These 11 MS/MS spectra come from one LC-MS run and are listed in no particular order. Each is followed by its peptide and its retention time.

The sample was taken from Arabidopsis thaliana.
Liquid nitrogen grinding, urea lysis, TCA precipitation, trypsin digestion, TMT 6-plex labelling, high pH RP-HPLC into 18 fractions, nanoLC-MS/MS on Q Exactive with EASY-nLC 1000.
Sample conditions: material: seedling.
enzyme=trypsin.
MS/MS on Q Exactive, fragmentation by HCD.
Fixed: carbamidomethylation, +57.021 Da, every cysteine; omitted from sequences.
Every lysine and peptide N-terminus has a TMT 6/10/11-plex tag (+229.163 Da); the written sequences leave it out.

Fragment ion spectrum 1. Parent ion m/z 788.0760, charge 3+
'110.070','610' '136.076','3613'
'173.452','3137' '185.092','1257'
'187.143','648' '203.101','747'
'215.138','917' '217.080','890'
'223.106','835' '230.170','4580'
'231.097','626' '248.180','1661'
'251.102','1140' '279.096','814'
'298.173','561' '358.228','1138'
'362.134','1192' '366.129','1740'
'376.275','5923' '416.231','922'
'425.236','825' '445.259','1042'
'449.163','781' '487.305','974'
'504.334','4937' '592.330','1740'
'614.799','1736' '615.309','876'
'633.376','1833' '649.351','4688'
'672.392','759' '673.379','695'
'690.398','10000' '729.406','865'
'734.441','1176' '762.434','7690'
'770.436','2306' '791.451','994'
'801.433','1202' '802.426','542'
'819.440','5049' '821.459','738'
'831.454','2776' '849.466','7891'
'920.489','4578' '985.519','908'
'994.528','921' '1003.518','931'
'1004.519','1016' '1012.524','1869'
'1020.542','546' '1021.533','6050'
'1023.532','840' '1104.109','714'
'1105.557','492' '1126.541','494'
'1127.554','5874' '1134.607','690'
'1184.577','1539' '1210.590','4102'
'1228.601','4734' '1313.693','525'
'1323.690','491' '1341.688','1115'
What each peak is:
- y1, 376.28
- y2, 504.33
- y3, 633.38
- y4, 690.40
- y5, 819.44
- y6, 920.49
- y7, 1021.53
- b1, 358.23
- b2, 445.26
- b3, 592.33
- b4, 649.35
- b5, 762.43
- b6, 849.47
- b7, 1012.52
- b8, 1127.55
- b9, 1228.60
- b10, 1341.69
- y2-17, 487.31
- y4-18, 672.39
- y5-18, 801.43
- y7-18, 1003.52
- b6-18, 831.45
- b9-18, 1210.59
- a5, 734.44
- a10, 1313.69
- internal TT-18, 185.09
- internal TI-28, 187.14
- internal TT, 203.10
- internal TI, 215.14
- internal DT, 217.08
- internal SY-28, 223.11
- internal TE, 231.10
- internal SY, 251.10
- internal YD, 279.10
- internal SYD, 366.13
- immonium Y, 136.08
- whole tag, 230.17
- y7-18 iso1, 1004.52
Sequence: QSFGLSYDTITTEGEQK
Match confidence: very strong, 99%
RT (min): 28.0

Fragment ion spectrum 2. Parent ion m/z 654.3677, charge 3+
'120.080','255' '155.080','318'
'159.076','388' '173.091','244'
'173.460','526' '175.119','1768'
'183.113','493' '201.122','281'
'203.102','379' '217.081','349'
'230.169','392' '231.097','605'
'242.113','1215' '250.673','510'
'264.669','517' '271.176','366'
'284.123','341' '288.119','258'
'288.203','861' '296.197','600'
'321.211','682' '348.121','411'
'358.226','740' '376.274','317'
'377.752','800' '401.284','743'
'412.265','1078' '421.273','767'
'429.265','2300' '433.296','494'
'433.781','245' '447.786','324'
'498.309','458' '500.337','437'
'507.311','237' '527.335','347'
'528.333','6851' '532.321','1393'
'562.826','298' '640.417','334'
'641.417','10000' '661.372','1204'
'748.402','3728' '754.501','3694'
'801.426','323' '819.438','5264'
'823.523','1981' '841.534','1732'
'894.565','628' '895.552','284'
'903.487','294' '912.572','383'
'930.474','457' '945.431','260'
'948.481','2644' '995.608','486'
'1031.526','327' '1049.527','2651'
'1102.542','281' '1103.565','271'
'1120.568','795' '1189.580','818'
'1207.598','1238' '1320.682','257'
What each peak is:
- y1, 175.12
- y2, 288.20
- y3, 401.28
- y4, 532.32
- y5, 661.37
- y6, 748.40
- y7, 819.44
- y8, 948.48
- y9, 1049.53
- y10, 1120.57
- y11, 1207.60
- y12, 1320.68
- b1, 358.23
- b2, 429.27
- b3, 528.33
- b4, 641.42
- b5, 754.50
- b6, 841.53
- b7, 912.57
- y2-17, 271.18
- y7-18, 801.43
- y8-18, 930.47
- y9-18, 1031.53
- y11-18, 1189.58
- b6-18, 823.52
- b7-18, 894.57
- b7-17, 895.55
- b8-18, 995.61
- a3, 500.34
- internal AT-18, 155.08
- internal SA, 159.08
- internal AT, 173.09
- internal LS-18, 183.11
- internal LS, 201.12
- internal TE-28, 203.10
- internal SE, 217.08
- internal TE, 231.10
- internal EAS, 288.12
- internal SEM, 348.12
- whole tag, 230.17
Sequence: QAVLLSATEASEMILR
Match confidence: very strong, 99%
RT (min): 34.6

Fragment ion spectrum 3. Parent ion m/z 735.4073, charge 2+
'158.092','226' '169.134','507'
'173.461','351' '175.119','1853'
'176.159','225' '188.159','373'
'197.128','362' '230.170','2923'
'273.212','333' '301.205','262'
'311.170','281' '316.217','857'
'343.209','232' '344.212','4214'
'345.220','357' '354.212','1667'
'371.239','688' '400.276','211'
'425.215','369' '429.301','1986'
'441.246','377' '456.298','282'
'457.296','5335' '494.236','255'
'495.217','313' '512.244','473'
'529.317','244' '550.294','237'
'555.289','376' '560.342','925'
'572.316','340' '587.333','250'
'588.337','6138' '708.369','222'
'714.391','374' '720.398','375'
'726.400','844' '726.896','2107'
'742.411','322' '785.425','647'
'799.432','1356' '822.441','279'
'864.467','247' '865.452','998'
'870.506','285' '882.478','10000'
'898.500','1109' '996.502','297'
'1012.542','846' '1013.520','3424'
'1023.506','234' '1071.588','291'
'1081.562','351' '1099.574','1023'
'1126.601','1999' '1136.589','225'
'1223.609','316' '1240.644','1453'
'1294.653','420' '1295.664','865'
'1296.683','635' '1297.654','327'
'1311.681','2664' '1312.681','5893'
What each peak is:
- y1, 175.12
- y3, 371.24
- y5, 572.32
- y8, 785.43
- y9, 882.48
- y10, 1013.52
- y11, 1126.60
- b1, 344.21
- b2, 457.30
- b3, 588.34
- b5, 742.41
- b6, 799.43
- b7, 898.50
- b8, 1012.54
- b9, 1099.57
- y1-17, 158.09
- y3-17, 354.21
- y4-17, 441.25
- y5-17, 555.29
- y9-18, 864.47
- y9-17, 865.45
- b9-18, 1081.56
- a1, 316.22
- a2, 429.30
- a3, 560.34
- a7, 870.51
- parent-18(2+), 726.40
- parent-17(2+), 726.90
- internal PV-28, 169.13
- internal PV, 197.13
- internal PGGV, 311.17
- internal PGGVN, 425.22
- internal PGGVNS, 512.24
- whole tag, 230.17
Sequence: NLMPGGVNSPVR
Match confidence: very strong, 99%
RT (min): 21.8

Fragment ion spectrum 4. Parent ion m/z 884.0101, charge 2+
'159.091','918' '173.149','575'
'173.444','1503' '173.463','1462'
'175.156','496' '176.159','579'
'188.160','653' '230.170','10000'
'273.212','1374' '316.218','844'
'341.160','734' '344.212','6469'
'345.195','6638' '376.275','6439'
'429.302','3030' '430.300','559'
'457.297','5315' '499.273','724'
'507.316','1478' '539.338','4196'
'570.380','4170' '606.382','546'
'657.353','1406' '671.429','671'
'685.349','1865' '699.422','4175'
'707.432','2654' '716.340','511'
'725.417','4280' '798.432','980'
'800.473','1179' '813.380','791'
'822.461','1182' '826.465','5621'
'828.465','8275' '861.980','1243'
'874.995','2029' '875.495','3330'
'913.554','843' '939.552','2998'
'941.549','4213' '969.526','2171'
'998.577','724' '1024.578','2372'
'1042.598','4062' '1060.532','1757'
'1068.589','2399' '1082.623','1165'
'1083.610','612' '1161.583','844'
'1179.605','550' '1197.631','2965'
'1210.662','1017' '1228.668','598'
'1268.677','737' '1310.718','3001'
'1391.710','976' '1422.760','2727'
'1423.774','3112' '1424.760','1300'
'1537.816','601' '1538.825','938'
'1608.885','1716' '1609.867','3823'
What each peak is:
- y1, 376.28
- y2, 539.34
- y3, 725.42
- y4, 826.47
- y5, 939.55
- y6, 1068.59
- y7, 1197.63
- y8, 1310.72
- b1, 344.21
- b2, 457.30
- b3, 570.38
- b4, 699.42
- b5, 828.47
- b6, 941.55
- b7, 1042.60
- b8, 1228.67
- b7-18, 1024.58
- b8-18, 1210.66
- a1, 316.22
- a2, 429.30
- a4, 671.43
- a5, 800.47
- a6, 913.55
- parent-18(2+), 875.00
- parent-17(2+), 875.50
- immonium W, 159.09
- whole tag, 230.17
Sequence: NILEEITWYK
Match confidence: very strong, 99%
Looks chimeric with: DPGWIFDTVMK, 2+, precursor 883.98. Ions: b3 499.27, y2 507.32, y3 606.38, b4 685.35, y4 707.43, b5 798.43, y5 822.46, y6 969.53, b7 1060.53, y10 1422.76
RT (min): 35.2

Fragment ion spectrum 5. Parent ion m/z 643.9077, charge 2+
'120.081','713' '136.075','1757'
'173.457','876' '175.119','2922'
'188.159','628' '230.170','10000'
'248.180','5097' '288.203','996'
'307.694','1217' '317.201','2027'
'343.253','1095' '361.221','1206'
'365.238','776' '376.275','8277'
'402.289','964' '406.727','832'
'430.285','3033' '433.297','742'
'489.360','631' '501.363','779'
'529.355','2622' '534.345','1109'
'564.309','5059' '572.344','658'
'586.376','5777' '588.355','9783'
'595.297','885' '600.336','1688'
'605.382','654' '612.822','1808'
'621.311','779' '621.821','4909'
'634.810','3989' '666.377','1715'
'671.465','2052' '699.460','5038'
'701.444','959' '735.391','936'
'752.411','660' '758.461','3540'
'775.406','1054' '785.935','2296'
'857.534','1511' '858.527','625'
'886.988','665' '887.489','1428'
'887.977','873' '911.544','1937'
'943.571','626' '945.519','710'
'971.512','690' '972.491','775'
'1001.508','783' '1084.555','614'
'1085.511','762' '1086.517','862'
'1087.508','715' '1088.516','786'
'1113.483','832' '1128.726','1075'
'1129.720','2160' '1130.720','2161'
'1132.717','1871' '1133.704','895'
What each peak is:
- y1, 376.28
- y3, 588.36
- y4, 701.44
- y5, 758.46
- y6, 857.53
- b1, 317.20
- b2, 430.29
- b3, 529.36
- b4, 586.38
- b5, 699.46
- b7, 911.54
- a2, 402.29
- a3, 501.36
- a5, 671.47
- whole tag, 230.17
Sequence: SLVGIPDK
Match confidence: very strong, 99%
RT (min): 24.5

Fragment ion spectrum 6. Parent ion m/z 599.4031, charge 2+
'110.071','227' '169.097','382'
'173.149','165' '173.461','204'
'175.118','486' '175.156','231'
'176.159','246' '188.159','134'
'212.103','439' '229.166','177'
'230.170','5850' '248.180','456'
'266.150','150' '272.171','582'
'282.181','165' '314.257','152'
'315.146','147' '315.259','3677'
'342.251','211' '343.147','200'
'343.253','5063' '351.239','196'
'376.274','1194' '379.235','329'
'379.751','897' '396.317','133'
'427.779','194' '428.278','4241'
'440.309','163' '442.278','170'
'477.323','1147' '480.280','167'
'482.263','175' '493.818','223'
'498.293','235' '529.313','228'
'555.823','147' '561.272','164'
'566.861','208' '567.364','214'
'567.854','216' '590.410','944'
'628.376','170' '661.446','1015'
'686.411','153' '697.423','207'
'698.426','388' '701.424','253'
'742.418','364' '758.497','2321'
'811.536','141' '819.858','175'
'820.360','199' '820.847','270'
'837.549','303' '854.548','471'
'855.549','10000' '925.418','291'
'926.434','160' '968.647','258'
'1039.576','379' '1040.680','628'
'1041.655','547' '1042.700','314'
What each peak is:
- y1, 376.27
- y2, 477.32
- y3, 590.41
- y4, 661.45
- y5, 758.50
- y5(2+), 379.75
- y6, 855.55
- y6(2+), 428.28
- b1, 343.25
- b2, 440.31
- a1, 315.26
- internal PA, 169.10
- internal PPA, 266.15
- internal PAL, 282.18
- internal PPAL, 379.24
- internal PPALT, 480.28
- whole tag, 230.17
Sequence: IPPALTK
Match confidence: very strong, 98%
RT (min): 23.7

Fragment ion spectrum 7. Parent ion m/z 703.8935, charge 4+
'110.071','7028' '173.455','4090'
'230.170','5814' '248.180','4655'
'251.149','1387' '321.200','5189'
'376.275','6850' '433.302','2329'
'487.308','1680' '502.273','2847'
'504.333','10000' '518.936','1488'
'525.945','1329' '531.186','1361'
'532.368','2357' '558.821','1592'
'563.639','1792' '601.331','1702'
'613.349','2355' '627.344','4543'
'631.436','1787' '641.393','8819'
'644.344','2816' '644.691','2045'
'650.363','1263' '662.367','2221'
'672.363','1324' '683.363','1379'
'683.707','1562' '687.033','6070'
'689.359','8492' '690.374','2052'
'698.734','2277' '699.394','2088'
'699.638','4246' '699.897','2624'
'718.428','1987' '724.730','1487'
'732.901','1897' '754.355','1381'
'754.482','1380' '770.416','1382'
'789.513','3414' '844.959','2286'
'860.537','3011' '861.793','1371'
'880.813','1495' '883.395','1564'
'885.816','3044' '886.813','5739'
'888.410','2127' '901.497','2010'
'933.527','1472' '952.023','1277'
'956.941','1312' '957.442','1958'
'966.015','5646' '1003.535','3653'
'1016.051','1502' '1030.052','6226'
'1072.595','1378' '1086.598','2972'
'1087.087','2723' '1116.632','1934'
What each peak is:
- y1, 376.28
- y2, 504.33
- y3, 641.39
- y3(2+), 321.20
- y4, 754.48
- y10(2+), 718.43
- b4, 754.36
- b5, 883.40
- b7(2+), 689.36
- b9(3+), 525.95
- b10(2+), 844.96
- b10(3+), 563.64
- b11(2+), 901.50
- b11(3+), 601.33
- b12(2+), 966.02
- b12(3+), 644.34
- b13(2+), 1030.05
- b13(3+), 687.03
- b14(2+), 1086.60
- b14(3+), 724.73
- b15(3+), 770.42
- y2-17, 487.31
- parent-18(4+), 699.39
- parent-17(4+), 699.64
- internal LH, 251.15
- immonium H, 110.07
- whole tag, 230.17
Sequence: HEEEEHKPTLLEQLHQK
Match confidence: very strong, 99%
RT (min): 19.5

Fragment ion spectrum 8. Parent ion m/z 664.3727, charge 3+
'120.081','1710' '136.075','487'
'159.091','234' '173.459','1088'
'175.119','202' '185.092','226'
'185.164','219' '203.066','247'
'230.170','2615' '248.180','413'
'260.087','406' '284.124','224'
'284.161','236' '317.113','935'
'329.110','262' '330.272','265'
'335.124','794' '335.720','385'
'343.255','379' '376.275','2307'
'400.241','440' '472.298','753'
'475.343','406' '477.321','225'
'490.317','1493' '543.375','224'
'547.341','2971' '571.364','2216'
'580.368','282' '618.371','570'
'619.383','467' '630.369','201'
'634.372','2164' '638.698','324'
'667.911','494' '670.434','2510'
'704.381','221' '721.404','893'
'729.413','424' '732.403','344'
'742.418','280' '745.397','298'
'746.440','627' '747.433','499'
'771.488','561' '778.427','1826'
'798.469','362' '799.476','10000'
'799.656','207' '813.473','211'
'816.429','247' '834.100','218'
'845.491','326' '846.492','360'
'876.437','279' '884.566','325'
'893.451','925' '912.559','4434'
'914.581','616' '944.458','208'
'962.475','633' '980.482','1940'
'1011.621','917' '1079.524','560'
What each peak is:
- y1, 376.28
- y2, 490.32
- y3, 547.34
- y4, 634.37
- y5, 721.40
- y6, 778.43
- y7, 893.45
- y8, 980.48
- b1, 343.26
- b2, 472.30
- b3, 571.36
- b4, 670.43
- b5, 799.48
- b6, 912.56
- b7, 1011.62
- y5-17, 704.38
- y8-18, 962.48
- a3, 543.38
- a6, 884.57
- internal SD, 203.07
- internal SDG, 260.09
- whole tag, 230.17
Sequence: IEVVEIVSDGSSGNK
Match confidence: very strong, 99%
RT (min): 29.8

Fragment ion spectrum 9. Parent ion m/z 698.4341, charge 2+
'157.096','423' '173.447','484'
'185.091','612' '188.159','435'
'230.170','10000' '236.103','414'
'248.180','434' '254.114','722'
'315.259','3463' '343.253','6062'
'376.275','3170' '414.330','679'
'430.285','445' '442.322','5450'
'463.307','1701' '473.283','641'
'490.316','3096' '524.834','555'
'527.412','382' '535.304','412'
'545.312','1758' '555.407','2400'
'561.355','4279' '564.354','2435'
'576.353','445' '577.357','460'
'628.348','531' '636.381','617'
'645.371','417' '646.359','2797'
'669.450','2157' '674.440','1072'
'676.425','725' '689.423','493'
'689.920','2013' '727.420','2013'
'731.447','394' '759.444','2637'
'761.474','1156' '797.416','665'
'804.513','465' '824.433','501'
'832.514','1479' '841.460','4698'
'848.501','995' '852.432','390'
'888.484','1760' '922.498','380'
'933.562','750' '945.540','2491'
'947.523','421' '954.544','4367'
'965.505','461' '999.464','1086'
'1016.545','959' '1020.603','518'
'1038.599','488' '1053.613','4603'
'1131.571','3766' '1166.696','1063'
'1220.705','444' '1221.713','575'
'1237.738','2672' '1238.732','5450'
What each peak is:
- y1, 376.28
- y2, 463.31
- y3, 564.35
- y4, 727.42
- y5, 841.46
- y6, 954.54
- y7, 1053.61
- b1, 343.25
- b2, 442.32
- b3, 555.41
- b4, 669.45
- b5, 832.51
- b6, 933.56
- y5-17, 824.43
- a1, 315.26
- a2, 414.33
- a3, 527.41
- a5, 804.51
- parent-18(2+), 689.42
- parent-17(2+), 689.92
- whole tag, 230.17
Sequence: IVINYTSK
Match confidence: very strong, 99%
RT (min): 24.6

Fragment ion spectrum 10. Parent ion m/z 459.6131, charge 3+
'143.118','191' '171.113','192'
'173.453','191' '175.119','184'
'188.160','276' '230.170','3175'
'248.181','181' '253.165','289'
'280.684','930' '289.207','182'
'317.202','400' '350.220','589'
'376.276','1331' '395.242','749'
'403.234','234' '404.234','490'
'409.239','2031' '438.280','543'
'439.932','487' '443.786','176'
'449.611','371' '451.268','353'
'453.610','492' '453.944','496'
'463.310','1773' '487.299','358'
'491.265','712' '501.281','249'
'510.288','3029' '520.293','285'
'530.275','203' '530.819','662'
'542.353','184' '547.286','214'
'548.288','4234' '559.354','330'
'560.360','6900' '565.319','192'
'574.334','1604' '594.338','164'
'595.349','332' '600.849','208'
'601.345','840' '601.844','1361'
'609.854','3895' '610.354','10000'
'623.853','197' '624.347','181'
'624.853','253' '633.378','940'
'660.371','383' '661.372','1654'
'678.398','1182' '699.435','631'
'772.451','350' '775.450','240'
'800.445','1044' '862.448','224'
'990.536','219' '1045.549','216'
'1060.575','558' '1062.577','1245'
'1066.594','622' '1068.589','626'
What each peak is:
- y1, 376.28
- y2, 463.31
- y3, 560.36
- y3(2+), 280.68
- y6(2+), 443.79
- y7(2+), 487.30
- y8(2+), 530.82
- b1, 317.20
- b2, 404.23
- b3, 491.27
- b4, 548.29
- b5, 661.37
- b6(2+), 409.24
- b8(2+), 501.28
- y3-18, 542.35
- y4-17, 699.44
- y4-17(2+), 350.22
- b4-18, 530.28
- b6-17, 800.45
- a1, 289.21
- a4, 520.29
- a5, 633.38
- parent-18(3+), 453.61
- internal GL-28, 143.12
- internal GL, 171.11
- whole tag, 230.17
- parent-18(3+) iso1, 453.94
Sequence: SSSGLRPSK
Match confidence: very strong, 99%
RT (min): 12.8

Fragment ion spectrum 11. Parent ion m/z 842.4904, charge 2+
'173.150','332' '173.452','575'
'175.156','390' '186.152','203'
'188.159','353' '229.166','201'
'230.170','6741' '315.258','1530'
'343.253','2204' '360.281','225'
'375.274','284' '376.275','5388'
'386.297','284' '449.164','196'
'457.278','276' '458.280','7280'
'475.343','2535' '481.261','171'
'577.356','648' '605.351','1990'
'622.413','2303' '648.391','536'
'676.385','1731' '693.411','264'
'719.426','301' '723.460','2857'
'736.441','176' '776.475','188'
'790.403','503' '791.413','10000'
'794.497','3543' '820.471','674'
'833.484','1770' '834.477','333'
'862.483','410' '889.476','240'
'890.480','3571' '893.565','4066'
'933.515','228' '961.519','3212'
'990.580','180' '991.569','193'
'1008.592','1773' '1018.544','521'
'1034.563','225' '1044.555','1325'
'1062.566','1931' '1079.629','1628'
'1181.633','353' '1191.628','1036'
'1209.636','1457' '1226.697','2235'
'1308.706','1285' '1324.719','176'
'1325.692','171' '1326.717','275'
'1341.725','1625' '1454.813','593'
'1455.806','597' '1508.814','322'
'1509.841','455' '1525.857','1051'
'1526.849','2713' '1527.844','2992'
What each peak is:
- y1, 376.28
- y2, 475.34
- y3, 622.41
- y4, 723.46
- y5, 794.50
- y6, 893.57
- y7, 1008.59
- y8, 1079.63
- y9, 1226.70
- y10, 1341.73
- b1, 343.25
- b2, 458.28
- b3, 605.35
- b4, 676.39
- b5, 791.41
- b6, 890.48
- b7, 961.52
- b8, 1062.57
- b9, 1209.64
- b10, 1308.71
- y7-18, 990.58
- y7-17, 991.57
- b8-18, 1044.56
- b9-18, 1191.63
- a1, 315.26
- a3, 577.36
- a4, 648.39
- a6, 862.48
- a9, 1181.63
- parent-18(2+), 833.48
- internal DFAD, 449.16
- whole tag, 230.17
Sequence: LDFADVATFVK
Match confidence: very strong, 99%
RT (min): 34.8